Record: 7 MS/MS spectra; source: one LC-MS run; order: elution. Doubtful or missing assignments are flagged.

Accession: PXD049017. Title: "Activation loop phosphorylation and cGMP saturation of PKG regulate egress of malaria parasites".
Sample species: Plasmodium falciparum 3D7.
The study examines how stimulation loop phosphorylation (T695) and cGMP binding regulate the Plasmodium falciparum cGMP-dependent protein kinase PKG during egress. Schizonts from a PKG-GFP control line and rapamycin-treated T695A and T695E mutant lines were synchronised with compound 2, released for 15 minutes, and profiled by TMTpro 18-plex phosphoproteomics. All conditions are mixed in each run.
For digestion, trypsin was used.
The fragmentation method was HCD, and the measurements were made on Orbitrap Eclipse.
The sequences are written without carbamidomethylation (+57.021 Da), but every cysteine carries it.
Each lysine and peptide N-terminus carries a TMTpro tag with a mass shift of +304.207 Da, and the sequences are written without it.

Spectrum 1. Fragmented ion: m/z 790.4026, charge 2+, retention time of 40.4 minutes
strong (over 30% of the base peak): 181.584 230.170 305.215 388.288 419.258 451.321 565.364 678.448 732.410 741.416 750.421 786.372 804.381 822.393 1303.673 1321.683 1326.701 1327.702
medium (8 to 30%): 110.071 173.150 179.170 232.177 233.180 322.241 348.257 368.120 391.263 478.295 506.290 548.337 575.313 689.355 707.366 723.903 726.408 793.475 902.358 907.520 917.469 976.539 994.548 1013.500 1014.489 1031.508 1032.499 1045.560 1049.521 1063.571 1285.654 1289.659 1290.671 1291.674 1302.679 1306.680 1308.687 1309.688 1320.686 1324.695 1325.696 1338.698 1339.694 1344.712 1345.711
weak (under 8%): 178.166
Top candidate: NSS(ph)NDLNK [0.95]
Peak assignments:
m/z 419.258: b1
m/z 305.215: cleaved tag
m/z 451.321: y1
m/z 741.416: precursor-H3PO4^2
m/z 678.448: y3
m/z 565.364: y2
m/z 804.381: b5-H3PO4
m/z 506.290: b2
m/z 575.313: b3-H3PO4
m/z 1031.508: b7-H3PO4
m/z 391.263: a1
m/z 1063.571: y7-H3PO4
m/z 793.475: y4
m/z 689.355: b4-H3PO4
m/z 907.520: y5
m/z 478.295: a2
m/z 976.539: y6-H3PO4
m/z 917.469: b6-H3PO4
m/z 548.337: y2-NH3
m/z 902.358: b5

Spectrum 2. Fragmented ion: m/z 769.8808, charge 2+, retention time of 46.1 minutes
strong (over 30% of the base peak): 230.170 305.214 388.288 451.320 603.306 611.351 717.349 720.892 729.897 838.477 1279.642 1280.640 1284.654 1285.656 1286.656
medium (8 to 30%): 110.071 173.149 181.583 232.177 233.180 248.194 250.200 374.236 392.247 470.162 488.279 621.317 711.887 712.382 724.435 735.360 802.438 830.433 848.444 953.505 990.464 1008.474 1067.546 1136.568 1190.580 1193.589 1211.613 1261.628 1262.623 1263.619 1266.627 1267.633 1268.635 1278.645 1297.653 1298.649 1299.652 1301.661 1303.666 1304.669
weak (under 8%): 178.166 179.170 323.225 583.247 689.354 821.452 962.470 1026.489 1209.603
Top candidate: S(ph)NDNLCK [0.99]
Peak assignments:
m/z 720.892: precursor-H3PO4^2
m/z 611.351: y2
m/z 451.320: y1
m/z 305.214: cleaved tag
m/z 603.306: b3-H3PO4
m/z 838.477: y4
m/z 717.349: b4-H3PO4
m/z 830.433: b5-H3PO4
m/z 724.435: y3
m/z 990.464: b6-H3PO4
m/z 488.279: b2-H3PO4
m/z 1067.546: y6
m/z 953.505: y5
m/z 821.452: y4-NH3

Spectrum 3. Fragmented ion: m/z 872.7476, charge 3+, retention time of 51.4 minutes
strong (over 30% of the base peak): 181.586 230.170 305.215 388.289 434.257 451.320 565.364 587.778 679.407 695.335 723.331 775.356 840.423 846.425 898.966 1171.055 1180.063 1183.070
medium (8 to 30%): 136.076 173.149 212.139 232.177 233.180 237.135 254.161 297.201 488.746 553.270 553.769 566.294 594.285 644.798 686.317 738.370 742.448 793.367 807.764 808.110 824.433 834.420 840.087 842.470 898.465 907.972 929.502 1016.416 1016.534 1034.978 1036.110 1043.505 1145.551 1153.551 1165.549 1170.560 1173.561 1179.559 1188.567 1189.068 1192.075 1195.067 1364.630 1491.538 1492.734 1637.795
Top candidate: ECEPRES(ph)NTLSSYNNK [0.99]
Peak assignments:
m/z 723.331: b3
m/z 451.320: y1
m/z 305.215: cleaved tag
m/z 565.364: y2
m/z 898.966: y13-H3PO4^2 iso1
m/z 679.407: y3
m/z 587.778: b7-H3PO4^2
m/z 434.257: b1
m/z 695.335: a3
m/z 898.465: y13-H3PO4^2
m/z 1016.534: y6
m/z 929.502: y5
m/z 488.746: b5^2
m/z 644.798: b8-H3PO4^2
m/z 594.285: b2
m/z 553.769: b6^2 iso1
m/z 840.087: precursor-H3PO4^3
m/z 842.470: y4
m/z 136.076: immonium Y
m/z 553.270: b6^2
m/z 566.294: a2

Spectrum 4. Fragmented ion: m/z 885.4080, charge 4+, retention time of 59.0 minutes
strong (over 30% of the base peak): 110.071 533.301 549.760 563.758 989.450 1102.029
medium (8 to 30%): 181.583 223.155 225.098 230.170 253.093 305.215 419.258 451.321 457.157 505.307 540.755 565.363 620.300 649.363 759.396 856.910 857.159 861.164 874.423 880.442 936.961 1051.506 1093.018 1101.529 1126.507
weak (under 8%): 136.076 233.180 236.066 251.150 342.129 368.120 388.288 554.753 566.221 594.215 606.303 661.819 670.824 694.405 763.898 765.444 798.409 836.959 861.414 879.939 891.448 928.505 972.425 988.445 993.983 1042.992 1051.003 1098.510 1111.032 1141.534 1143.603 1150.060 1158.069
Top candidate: NNPEDDHITNNNYS(ph)NDVNRYAENK [0.99]
Peak assignments:
m/z 989.450: b6
m/z 110.071: immonium H
m/z 533.301: b2
m/z 563.758: b7^2
m/z 1102.029: y16-H3PO4^2 iso1
m/z 874.423: b5
m/z 1101.529: y16-H3PO4^2
m/z 419.258: b1
m/z 649.363: y8^2
m/z 253.093: int(DH)
m/z 880.442: y12-H3PO4^2 iso1
m/z 451.321: y1
m/z 1051.506: y15-H3PO4^2 iso1
m/z 759.396: b4
m/z 225.098: int(DH-CO)
m/z 305.215: cleaved tag
m/z 1126.507: b7
m/z 457.157: int(PEDD)
m/z 565.363: y2
m/z 620.300: b8^2
m/z 505.307: a2
m/z 936.961: y13-H3PO4^2
m/z 223.155: int(HI-CO)
m/z 1051.003: y15-H3PO4^2
m/z 879.939: y12-H3PO4^2
m/z 670.824: b9^2
m/z 251.150: int(HI)
m/z 661.819: b9-H2O^2
m/z 342.129: int(PED)
m/z 798.409: y11-H3PO4^2
m/z 765.444: y4
m/z 1158.069: y17-H3PO4^2
m/z 694.405: y3
m/z 763.898: y10^2
m/z 368.120: int(DDH)
m/z 993.983: y14-H3PO4^2
m/z 594.215: int(PEDDH)
m/z 136.076: immonium Y
m/z 972.425: b6-NH3
m/z 554.753: b7-H2O^2
m/z 1098.510: a7
m/z 928.505: y5

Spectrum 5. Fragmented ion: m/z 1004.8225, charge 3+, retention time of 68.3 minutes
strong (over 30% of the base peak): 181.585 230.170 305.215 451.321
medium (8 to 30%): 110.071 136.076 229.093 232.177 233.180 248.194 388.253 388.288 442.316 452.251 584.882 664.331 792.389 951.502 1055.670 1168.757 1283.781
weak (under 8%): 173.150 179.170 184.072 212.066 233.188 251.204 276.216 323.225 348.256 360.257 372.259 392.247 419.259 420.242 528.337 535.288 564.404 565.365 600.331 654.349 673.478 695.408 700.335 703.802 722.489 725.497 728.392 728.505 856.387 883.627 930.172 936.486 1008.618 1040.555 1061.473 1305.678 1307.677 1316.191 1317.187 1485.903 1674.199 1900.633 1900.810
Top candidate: M(ox)M(ox)EQTS(ph)DYNNVDLGDKK [0.45]; or M(ox)M(ox)EQT(ph)SDYNNVDLGDKK [0.30]; or M(ox)M(ox)EQTSDY(ph)NNVDLGDKK [0.10]
Peak assignments under the best match:
m/z 451.321: y1
m/z 305.215: cleaved tag
m/z 136.076: immonium Y
m/z 442.316: y2^2
m/z 584.882: y5^2
m/z 1283.781: y6
m/z 1055.670: y4
m/z 1168.757: y5
m/z 452.251: b1
m/z 792.389: b4-CH4SO
m/z 664.331: b3-CH4SO
m/z 883.627: y2
m/z 856.387: b4
m/z 528.337: y4^2
m/z 535.288: b2-CH4SO
m/z 700.335: a3

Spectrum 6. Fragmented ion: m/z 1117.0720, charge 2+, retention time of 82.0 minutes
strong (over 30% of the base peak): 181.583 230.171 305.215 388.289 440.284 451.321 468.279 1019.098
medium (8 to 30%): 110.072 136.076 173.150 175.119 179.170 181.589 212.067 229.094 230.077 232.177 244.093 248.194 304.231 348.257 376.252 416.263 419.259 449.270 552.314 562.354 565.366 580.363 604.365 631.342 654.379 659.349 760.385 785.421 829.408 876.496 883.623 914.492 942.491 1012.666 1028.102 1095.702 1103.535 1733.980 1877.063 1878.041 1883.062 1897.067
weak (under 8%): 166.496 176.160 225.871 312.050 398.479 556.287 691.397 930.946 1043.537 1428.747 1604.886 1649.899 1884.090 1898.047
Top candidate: YYES(ph)IT(ph)EKK [0.99]
Peak assignments:
m/z 305.215: cleaved tag
m/z 451.321: y1
m/z 468.279: b1
m/z 440.284: a1
m/z 760.385: b3
m/z 829.408: b4-H3PO4
m/z 631.342: b2
m/z 883.623: y2
m/z 136.076: immonium Y
m/z 1095.702: y4-H3PO4
m/z 1012.666: y3
m/z 942.491: b5-H3PO4

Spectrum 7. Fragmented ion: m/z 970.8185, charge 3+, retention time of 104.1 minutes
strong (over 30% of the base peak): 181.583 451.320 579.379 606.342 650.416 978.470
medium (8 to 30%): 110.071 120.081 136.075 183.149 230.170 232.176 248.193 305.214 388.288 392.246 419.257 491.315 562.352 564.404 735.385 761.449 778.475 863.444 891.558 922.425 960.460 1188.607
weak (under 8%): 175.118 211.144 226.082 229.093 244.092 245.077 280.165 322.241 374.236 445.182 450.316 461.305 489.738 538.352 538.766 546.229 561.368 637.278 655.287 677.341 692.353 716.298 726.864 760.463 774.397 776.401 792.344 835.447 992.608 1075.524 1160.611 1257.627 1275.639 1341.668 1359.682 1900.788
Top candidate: SVDEQDPLSTFS(ph)NNTLQAQK [0.75]; or SVDEQDPLST(ph)FSNNTLQAQK [0.20]
Peak assignments under the best match:
m/z 451.320: y1
m/z 978.470: b6
m/z 650.416: y3
m/z 606.342: b3
m/z 579.379: y2
m/z 305.214: cleaved tag
m/z 778.475: y4
m/z 863.444: b5
m/z 392.246: b1
m/z 735.385: b4
m/z 1188.607: b8
m/z 120.081: immonium F
m/z 491.315: b2
m/z 761.449: y4-NH3
m/z 562.352: y2-NH3
m/z 960.460: b6-H2O
m/z 891.558: y5
m/z 183.149: int(PL-CO)
m/z 1160.611: a8
m/z 1075.524: b7
m/z 1257.627: b9-H2O
m/z 211.144: int(PL)
m/z 244.092: int(QD)
m/z 561.368: y2-H2O
m/z 992.608: y6
m/z 229.093: int(NN)
m/z 245.077: int(DE)
m/z 835.447: a5
m/z 760.463: y4-H2O
m/z 1275.639: b9